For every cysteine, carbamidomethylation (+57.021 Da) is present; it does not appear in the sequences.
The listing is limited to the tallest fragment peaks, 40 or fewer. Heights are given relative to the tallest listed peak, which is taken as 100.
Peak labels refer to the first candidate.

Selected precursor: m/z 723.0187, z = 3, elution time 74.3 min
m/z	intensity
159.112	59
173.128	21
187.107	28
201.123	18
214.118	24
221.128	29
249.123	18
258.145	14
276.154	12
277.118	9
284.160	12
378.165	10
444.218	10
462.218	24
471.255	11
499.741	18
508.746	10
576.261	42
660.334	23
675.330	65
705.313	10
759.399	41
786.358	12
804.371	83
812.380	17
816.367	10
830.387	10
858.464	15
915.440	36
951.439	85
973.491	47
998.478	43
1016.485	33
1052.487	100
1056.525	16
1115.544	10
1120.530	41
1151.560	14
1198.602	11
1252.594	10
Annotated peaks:
y2 +EK	276.154
y4 +GE	462.218
y5 +N	576.261
y6 +V	675.330
y7 +E	804.371
y8 +F	951.439
y9 +T	1052.487
y10 +V	1151.560
y11 +T	1252.594
b2 +SV	187.107
b8	816.367
b9 +V	915.440
b10 +T	1016.485
b10 2+	508.746
y2-H2O	258.145
y7-H2O	786.358
b10-H2O	998.478
b10-H2O 2+	499.741
b12-H2O	1198.602
a2	159.112
VT-CO internal	173.128
VT internal	201.123
TF-CO internal	221.128
TF internal	249.123
FE internal	277.118
TFE internal	378.165
Proposed sequence: SVEEKADGVTVTFEVNGEEK
Estimated confidence: 0.99
Next best: none
Calculated mass: 2166.0328 Da; Share of listed intensity explained: 74%; Bonds covered: 11 of 19; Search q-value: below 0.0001; Source protein: Dihydrolipoyl dehydrogenase (BATR1942_05075, A0ABM5LVS4); Residues: 243-262; Protein's organism: Bacillus atrophaeus; Observed mass: 2166.034 Da; Order not fixed by the main ion series: S1-V2, E3-G8, G17-E18, E19-K20
Another precursor seems to contribute: GGVIM[+15.9949]DVVNAEQAK (2+, m/z 723.87): b3 214.118, y7 759.399, y8 858.464, y9 973.491, y10 1120.530

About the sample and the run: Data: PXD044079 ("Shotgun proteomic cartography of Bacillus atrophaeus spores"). Source organism: Bacillus atrophaeus ATCC 9372. Conditions of this sample: strain: ATCC 9372; material: spores; extract: SDS-PAGE single band, trypsin digest. The enzyme used for digestion was trypsin. Instrument: Q Exactive HF.